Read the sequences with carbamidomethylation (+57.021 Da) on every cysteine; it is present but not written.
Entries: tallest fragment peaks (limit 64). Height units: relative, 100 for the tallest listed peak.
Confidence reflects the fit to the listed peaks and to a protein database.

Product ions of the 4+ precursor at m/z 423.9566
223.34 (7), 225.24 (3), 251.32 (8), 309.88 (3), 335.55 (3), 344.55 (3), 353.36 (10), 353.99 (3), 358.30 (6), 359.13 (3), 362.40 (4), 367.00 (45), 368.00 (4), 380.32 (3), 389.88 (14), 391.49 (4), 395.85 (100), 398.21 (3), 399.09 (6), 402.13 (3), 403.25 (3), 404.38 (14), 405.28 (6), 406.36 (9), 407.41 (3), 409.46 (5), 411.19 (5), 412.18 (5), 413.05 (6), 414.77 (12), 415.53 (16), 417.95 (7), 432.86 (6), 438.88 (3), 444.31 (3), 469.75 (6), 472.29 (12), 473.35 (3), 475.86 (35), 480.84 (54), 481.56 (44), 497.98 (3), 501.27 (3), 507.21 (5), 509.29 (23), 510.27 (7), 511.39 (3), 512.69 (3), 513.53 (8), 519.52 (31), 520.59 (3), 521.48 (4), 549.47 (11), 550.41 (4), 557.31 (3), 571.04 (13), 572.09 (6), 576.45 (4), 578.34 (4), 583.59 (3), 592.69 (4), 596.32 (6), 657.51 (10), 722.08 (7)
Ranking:
  HIEESHIDRGDTQR | 99%
Calculated mass: 1691.7976 Da | Intensity explained: 57% | Bond coverage: 9 of 13 | Precursor neutral mass: 1691.797 Da | Residues the ladder does not order: H1-I2, I7-D8, T12-R14
Peak assignments: {"y10^3": 395.85, "y8^2": 480.84, "y9^3 or y6^2": 367.00, "b8^2": 481.56, "y4": 519.52, "b4": 509.29, "y3": 404.38, "b7-18^2": 414.77, "y9^2": 549.47, "y11^2": 657.51, "b2": 251.32, "b4 isotope": 510.27, "b5": 596.32, "y5": 576.45, "b3": 380.32, "y4 isotope": 520.59}

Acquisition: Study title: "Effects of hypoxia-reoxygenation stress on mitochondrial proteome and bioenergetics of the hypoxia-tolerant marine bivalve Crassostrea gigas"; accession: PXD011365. The sample originates from Magallana gigas. Experimental condition: material: gill mitochondria; extract: phosphoprotein-enriched mitochondrial proteins. The proteins underwent trypsin digestion. Fragment m/z values are accurate only to about 0.5.